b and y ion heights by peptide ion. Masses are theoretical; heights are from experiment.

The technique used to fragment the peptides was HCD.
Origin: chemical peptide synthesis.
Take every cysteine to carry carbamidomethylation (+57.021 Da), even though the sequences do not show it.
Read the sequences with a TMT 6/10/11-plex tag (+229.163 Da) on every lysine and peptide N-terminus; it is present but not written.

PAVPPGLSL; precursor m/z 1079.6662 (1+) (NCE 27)
398.260 12 b2+
497.328 100 b3+
583.345 74 y6+
594.381 4 b4+
682.413 2 y7+
748.456 1 b6+
861.540 6 b7+
948.572 3 b8+

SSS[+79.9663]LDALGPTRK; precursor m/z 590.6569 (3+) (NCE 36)
317.202 14 b1+
365.742 5 y4++
376.276 44 y1+
394.253 10 y5++
404.234 7 b2+
450.795 6 y6++
486.314 100 y7++
543.827 6 y8++
600.369 8 y9++
787.499 5 y5+
799.344 7 b5+
870.381 4 b6+
971.620 3 y7+

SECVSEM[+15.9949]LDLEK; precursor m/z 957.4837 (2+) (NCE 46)
317.202 53 b1+
376.276 68 y1+
446.245 78 b2+
505.318 22 y2+
606.275 100 b3+
618.402 36 y3+
705.344 38 b4+
733.429 9 y4+
792.376 39 b5+
846.513 5 y5+
921.419 30 b6+

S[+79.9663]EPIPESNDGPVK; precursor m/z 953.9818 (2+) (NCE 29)
376.276 38 y1+
397.169 20 b1+
526.211 19 b2+
572.397 11 y3+
586.311 7 y9++
623.264 2 b3+
629.418 100 y4+
736.348 31 b4+
744.445 6 y5+
858.488 4 y6+
962.443 5 b6+
1074.563 2 y8+
1171.616 46 y9+
1278.545 12 b9+
1284.700 2 y10+
1381.752 21 y11+
1510.795 3 y12+
1531.688 2 b12+

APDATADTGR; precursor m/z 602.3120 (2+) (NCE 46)
175.119 49 y1+
232.140 12 y2+
301.207 39 b1+
333.188 100 y3+
448.215 5 y4+
513.287 39 b3+
519.252 4 y5+
584.324 19 b4+
685.372 9 b5+
691.337 34 y7+
806.364 5 y8+
871.436 8 b7+
903.417 13 y9+

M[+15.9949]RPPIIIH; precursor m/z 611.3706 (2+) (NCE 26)
156.077 100 y1+
269.161 20 y2+
382.245 6 y3+
477.294 14 b6++
533.307 9 b2+
533.836 55 b7++
689.434 12 y6+
840.496 5 b5+
845.536 6 y7+
953.580 25 b6+
1066.664 75 b7+

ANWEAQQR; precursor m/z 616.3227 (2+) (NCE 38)
175.119 82 y1+
301.207 46 b1+
303.178 12 y2+
415.250 42 b2+
431.236 7 y3+
502.273 73 y4+
601.330 45 b3+
631.316 17 y5+
730.372 100 b4+
801.409 52 b5+
817.395 21 y6+
929.468 40 b6+
931.438 35 y7+
1057.526 18 b7+

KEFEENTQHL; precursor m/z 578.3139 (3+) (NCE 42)
132.102 2 y1+
269.161 62 y2+
294.218 5 b1++
358.739 23 b2++
432.273 19 b3++
496.794 44 b4++
498.267 1 y4+
561.316 74 b5++
587.428 4 b1+
618.337 100 b6++
668.861 32 b7++
716.471 3 b2+
732.890 11 b8++
863.539 2 b3+
992.582 4 b4+
1121.624 4 b5+
1235.667 4 b6+

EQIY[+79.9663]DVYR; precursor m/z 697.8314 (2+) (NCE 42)
175.119 100 y1+
338.182 30 y2+
359.213 48 b1+
437.251 94 y3+
487.271 54 b2+
552.278 7 y4+
600.355 42 b3+
795.307 5 y5+
843.385 7 b4+
908.391 6 y6+
958.412 64 b5+
1057.480 7 b6+